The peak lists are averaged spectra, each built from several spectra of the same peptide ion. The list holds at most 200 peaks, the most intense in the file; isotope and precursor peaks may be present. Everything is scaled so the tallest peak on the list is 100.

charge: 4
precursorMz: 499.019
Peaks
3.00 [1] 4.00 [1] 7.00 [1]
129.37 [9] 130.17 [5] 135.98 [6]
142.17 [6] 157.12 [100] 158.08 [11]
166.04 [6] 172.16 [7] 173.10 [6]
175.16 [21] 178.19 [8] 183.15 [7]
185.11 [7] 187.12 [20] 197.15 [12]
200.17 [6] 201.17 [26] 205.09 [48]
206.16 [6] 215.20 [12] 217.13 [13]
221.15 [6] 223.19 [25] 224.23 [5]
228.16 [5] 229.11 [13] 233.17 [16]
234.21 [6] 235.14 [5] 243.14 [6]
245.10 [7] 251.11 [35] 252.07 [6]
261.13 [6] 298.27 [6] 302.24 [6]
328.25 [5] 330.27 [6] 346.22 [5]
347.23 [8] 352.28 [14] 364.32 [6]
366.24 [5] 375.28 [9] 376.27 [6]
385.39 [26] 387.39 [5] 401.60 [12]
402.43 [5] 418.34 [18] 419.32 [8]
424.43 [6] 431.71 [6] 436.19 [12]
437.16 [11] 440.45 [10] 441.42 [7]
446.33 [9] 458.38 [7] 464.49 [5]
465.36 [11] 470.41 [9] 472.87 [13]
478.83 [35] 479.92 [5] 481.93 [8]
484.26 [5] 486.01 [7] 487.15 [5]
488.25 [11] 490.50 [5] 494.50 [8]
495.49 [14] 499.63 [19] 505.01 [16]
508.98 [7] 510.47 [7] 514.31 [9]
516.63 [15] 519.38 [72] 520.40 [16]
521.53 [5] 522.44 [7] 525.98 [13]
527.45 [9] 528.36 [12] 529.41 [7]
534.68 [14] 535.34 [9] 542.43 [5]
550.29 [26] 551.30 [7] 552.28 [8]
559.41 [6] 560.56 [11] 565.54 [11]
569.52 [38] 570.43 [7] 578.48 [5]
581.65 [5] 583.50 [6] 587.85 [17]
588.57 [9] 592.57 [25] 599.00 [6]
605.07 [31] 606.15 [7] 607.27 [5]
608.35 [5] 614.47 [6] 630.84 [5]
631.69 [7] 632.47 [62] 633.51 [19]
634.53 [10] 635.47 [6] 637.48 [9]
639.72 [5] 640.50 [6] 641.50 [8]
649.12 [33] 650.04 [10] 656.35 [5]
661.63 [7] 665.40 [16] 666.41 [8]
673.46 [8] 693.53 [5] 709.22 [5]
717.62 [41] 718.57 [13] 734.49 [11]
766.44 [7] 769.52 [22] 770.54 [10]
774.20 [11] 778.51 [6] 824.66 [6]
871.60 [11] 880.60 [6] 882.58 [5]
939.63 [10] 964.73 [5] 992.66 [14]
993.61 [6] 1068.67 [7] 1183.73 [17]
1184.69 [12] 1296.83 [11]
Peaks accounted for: 175.16 is y1, 347.23 is y3, 418.34 is y4, 519.38 is y5, 632.47 is y6, 769.52 is y7, 385.39 is y7²⁺, 882.58 is y8, 939.63 is y9, 470.41 is y9²⁺, 1068.67 is y10, 1183.73 is y11, 592.57 is y11²⁺, 1296.83 is y12, 649.12 is y12²⁺, 717.62 is y13²⁺, 478.83 is y13³⁺, 774.20 is y14²⁺, 516.63 is y14³⁺, 587.85 is y16³⁺, 233.17 is b2, 346.22 is b3, 157.12 is y1-H2O, 330.27 is y3-NH3, 614.47 is y6-H2O, 215.20 is b2-H2O, 328.25 is b3-H2O, 542.43 is b5-H2O, 205.09 is a2, 525.98 is y10-H2O²⁺ or b14³⁺, 520.40 is y5 iso1, 633.51 is y6 iso1, 770.54 is y7 iso1, 1184.69 is y11 iso1
Candidate: TMITLHIDEGLHLTATAR
How sure: confident
Molecular formula: C86H145N25O27S
Intensity explained: 41%
Backbone bonds with an ion: 15 of 17
Stretches of unproven order: T1-M2, T16-A17

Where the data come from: Taxonomy: Zea mays. Acquired with HCD fragmentation. Fragments were measured at unit resolution, so match them within 0.5 m/z.